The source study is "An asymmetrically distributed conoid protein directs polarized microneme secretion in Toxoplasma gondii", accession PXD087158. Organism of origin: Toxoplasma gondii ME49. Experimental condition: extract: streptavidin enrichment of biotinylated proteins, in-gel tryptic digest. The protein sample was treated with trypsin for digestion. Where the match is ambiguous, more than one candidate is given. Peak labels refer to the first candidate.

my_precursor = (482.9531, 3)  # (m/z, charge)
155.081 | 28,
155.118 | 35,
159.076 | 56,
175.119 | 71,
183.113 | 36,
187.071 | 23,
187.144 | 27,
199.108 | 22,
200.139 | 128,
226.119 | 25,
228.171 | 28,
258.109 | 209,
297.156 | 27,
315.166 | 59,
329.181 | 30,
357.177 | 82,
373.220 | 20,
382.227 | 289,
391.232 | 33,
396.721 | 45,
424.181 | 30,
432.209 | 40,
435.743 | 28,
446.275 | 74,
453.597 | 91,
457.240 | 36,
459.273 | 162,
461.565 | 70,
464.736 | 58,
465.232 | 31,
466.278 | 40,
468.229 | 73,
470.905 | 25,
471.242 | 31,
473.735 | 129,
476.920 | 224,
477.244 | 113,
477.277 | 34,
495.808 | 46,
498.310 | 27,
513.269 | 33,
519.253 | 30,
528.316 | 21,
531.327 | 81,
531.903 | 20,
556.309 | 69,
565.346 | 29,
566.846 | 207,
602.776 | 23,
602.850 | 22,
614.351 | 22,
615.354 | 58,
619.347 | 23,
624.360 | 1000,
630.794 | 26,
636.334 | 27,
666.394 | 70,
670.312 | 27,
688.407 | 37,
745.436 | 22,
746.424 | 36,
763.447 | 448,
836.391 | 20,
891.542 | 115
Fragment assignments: [(175.119, "y1 +R"), (466.278, "y3 +YK"), (565.346, "y4 +V"), (666.394, "y5 +T"), (763.447, "y6 +P"), (382.227, "y6²⁺"), (891.542, "y7 +K"), (446.275, "y7²⁺"), (495.808, "y8²⁺ +V"), (531.327, "y9²⁺ +A"), (566.846, "y10²⁺ +A"), (624.360, "y11²⁺ +D"), (688.407, "y12²⁺ +K"), (459.273, "y12³⁺"), (200.139, "b2 +AK"), (315.166, "b3 +D"), (457.240, "b5 +AA"), (556.309, "b6 +V"), (391.232, "b8²⁺ +KP"), (745.436, "y6-H2O"), (746.424, "y6-NH3"), (373.220, "y6-H2O²⁺"), (615.354, "y11-H2O²⁺"), (183.113, "b2-NH3"), (297.156, "b3-H2O"), (528.316, "a6"), (477.277, "parent-NH3³⁺"), (159.076, "internal-DA-CO"), (187.071, "internal-DA"), (199.108, "internal-PT"), (228.171, "internal-VK"), (258.109, "internal-DAA"), (357.177, "internal-DAAV")]
Proposed peptide: AKDAAVKPTVYKR (confident, 99%)
PTMs: none
Molecular formula: C65H111N19O18
Monoisotopic mass: 1445.8354 Da
Mass error: +1.4 ppm
Share of listed intensity explained: 72%
Bonds covered: 11 of 12
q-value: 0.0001
Observed mass: 1445.837 Da